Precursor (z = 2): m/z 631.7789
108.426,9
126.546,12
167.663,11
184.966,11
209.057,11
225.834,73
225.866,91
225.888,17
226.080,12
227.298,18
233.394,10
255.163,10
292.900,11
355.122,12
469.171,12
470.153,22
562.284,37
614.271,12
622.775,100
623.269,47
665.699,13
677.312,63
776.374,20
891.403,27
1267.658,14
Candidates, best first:
1. QNEDVDSAQEK: strong, 90%
Formula: C49H79N15O24
Calculated monoisotopic mass: 1261.5422 Da
Share of listed intensity explained: 52%
Backbone bonds with an ion: 4 of 10
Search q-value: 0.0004
Protein: CCR4-NOT transcription complex subunit 8 (CNOT8, Q9UFF9)
Organism: Homo sapiens
Measured neutral mass: 1261.543 Da
Fragment ions:
108.426,9 = unassigned
126.546,12 = unassigned
167.663,11 = unassigned
184.966,11 = unassigned
209.057,11 = unassigned
225.834,73 = unassigned
225.866,91 = unassigned
225.888,17 = unassigned
226.080,12 = b2-NH3
227.298,18 = unassigned
233.394,10 = unassigned
255.163,10 = unassigned
292.900,11 = unassigned
355.122,12 = b3-NH3
469.171,12 = b4-H2O
470.153,22 = b4-NH3
562.284,37 = y5
614.271,12 = unassigned
622.775,100 = parent-H2O++
623.269,47 = parent-NH3++
665.699,13 = unassigned
677.312,63 = y6
776.374,20 = y7
891.403,27 = y8
1267.658,14 = unassigned

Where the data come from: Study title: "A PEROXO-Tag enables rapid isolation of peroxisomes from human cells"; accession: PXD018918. Sample species: Homo sapiens. The sample: strain: HEK293T; material: whole-cell lysate; extract: none (whole-cell digest); pool: Control-PEROXO and HA-PEROXO cells combined, high pH fractionated. Digestion enzyme: trypsin. For these measurements the instrument was Q Exactive HF-X.